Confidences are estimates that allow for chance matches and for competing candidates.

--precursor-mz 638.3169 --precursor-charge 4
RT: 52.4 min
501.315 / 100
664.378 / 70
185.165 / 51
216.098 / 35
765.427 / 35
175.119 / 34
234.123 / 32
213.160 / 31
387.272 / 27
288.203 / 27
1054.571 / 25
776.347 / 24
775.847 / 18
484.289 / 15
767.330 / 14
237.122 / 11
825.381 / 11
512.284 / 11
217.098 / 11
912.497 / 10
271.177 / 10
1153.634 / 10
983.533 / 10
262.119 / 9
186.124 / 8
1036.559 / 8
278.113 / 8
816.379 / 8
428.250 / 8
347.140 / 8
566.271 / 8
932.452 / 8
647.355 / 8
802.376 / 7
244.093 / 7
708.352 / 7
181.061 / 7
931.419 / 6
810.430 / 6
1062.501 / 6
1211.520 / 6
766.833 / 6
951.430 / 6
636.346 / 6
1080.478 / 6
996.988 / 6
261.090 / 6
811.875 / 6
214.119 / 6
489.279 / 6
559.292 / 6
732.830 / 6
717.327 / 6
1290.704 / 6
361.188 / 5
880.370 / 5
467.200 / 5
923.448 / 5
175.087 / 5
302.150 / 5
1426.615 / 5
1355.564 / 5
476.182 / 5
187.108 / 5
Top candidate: IVSQMENESNQHVAAFTYNVLR
Posterior probability: 0.99
Next best: none close
Calculated monoisotopic mass: 2549.2333 Da
Mass error: +2.0 ppm
Cleavages seen: 16 of 21
Neutral mass: 2549.238 Da
Fragment matches:
501.315 / 100 y4
664.378 / 70 y5
185.165 / 51 a2
216.098 / 35 int(SQ)
765.427 / 35 y6
175.119 / 34 y1
234.123 / 32 ?
213.160 / 31 b2
387.272 / 27 y3
288.203 / 27 y2
1054.571 / 25 y9
776.347 / 24 b14-NH3 2+ isotope
775.847 / 18 b14-NH3 2+
484.289 / 15 y4-NH3
767.330 / 14 ?
237.122 / 11 ?
825.381 / 11 ?
512.284 / 11 ?
217.098 / 11 ?
912.497 / 10 y7
271.177 / 10 y2-NH3
1153.634 / 10 y10
983.533 / 10 y8
262.119 / 9 ?
186.124 / 8 int(NV-CO)
1036.559 / 8 y9-H2O
278.113 / 8 int(YN)
816.379 / 8 ?
428.250 / 8 b4
347.140 / 8 int(SQM)
566.271 / 8 ?
932.452 / 8 ?
647.355 / 8 y5-NH3
802.376 / 7 b7
244.093 / 7 int(EN)
708.352 / 7 ?
181.061 / 7 ?
931.419 / 6 b8
810.430 / 6 ?
1062.501 / 6 ?
1211.520 / 6 ?
766.833 / 6 ?
951.430 / 6 ?
636.346 / 6 ?
1080.478 / 6 ?
996.988 / 6 ?
261.090 / 6 int(ME)
811.875 / 6 ?
214.119 / 6 int(NV)
489.279 / 6 ?
559.292 / 6 b5
732.830 / 6 ?
717.327 / 6 ?
1290.704 / 6 y11
361.188 / 5 ?
880.370 / 5 ?
467.200 / 5 int(SNQH)
923.448 / 5 y16-NH3 2+
175.087 / 5 ?
302.150 / 5 ?
1426.615 / 5 ?
1355.564 / 5 ?
476.182 / 5 int(SQME)
187.108 / 5 int(VS)

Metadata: The digesting enzyme was trypsin. Acquired with HCD fragmentation.